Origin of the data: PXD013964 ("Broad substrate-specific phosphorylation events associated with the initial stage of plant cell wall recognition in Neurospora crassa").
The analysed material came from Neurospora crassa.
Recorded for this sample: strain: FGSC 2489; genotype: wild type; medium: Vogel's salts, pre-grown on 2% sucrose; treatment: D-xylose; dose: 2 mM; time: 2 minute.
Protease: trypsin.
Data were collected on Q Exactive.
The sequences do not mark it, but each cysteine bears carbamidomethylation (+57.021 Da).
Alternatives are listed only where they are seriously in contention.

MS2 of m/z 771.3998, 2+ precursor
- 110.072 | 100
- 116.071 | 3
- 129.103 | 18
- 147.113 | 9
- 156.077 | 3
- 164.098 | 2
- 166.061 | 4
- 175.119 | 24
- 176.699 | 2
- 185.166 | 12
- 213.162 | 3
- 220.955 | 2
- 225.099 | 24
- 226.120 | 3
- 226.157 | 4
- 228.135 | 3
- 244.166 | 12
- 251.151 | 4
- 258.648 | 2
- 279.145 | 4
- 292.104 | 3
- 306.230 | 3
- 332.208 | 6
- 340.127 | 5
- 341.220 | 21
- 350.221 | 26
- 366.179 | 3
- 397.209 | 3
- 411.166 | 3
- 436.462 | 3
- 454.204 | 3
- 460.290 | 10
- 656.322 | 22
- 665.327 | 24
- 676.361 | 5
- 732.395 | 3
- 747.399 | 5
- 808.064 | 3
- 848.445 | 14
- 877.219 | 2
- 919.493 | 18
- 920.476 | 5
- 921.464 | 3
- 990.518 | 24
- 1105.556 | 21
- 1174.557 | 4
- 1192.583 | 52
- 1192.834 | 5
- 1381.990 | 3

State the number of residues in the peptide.
Number of residues: 15.

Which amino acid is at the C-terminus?
Arginine (R).

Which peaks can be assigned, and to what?
175.119 [y1]; 460.290 [y4]; 676.361 [y6]; 747.399 [y7]; 848.445 [y8]; 919.493 [y9]; 990.518 [y10]; 1105.556 [y11]; 1192.583 [y12]; 665.327 [y13++]; 213.162 [b2]; 350.221 [b3]; 1174.557 [y12-H2O]; 656.322 [y13-H2O++]; 332.208 [b3-H2O]; 185.166 [a2]; 225.099 [int(HS)]; 251.151 [int(IH)]; 340.127 [int(HSD)]; 411.166 [int(HSDA)]; 110.072 [imm. H]

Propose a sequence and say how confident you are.
* VIHSDAATASETLAR 0.99

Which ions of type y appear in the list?
y1, y4, y6, y7, y8, y9, y10, y11, y12 and y13.